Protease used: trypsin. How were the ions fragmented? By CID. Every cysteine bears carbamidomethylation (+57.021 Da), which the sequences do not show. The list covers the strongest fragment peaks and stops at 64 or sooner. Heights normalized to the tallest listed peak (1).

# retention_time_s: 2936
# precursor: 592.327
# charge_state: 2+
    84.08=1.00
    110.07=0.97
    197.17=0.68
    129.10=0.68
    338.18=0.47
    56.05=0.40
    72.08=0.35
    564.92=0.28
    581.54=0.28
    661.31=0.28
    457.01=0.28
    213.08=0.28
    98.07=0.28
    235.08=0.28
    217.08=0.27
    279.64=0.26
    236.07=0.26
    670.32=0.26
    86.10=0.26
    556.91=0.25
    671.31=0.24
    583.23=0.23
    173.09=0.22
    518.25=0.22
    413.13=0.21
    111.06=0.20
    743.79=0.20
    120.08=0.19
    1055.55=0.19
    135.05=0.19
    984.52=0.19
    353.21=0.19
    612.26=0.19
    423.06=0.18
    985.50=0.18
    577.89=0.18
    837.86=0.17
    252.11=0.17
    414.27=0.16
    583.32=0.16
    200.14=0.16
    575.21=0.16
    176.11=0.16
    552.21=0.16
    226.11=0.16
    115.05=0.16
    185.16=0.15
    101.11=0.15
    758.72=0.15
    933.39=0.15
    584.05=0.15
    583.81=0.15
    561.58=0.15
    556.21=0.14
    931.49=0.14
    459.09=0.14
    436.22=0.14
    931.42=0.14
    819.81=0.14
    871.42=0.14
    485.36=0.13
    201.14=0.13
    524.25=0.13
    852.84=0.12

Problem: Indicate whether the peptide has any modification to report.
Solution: None.

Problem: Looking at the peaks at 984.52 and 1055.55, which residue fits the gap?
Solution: The peaks are 71.03 apart, matching alanine (A) with residue mass 71.04.

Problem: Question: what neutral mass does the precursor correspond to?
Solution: A neutral mass of 1182.639 Da follows from (m/z − 1.00728) × 2.

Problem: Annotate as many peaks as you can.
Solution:
mz,ion
72.08,imm(V)
86.10,imm(L/I)
101.11,a1
120.08,imm(F)
200.14,b2
338.18,y2
414.27,b4
436.22,y7(2+)
524.25,y4
583.32,prec-H2O(2+)
583.81,prec-NH3(2+)
671.31,y5
871.42,y7
984.52,y8
1055.55,y9

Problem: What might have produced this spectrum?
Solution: KALTVFGEYR
Chance of being right: 99%

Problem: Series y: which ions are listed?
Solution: y2, y4, y5, y7, y8 and y9.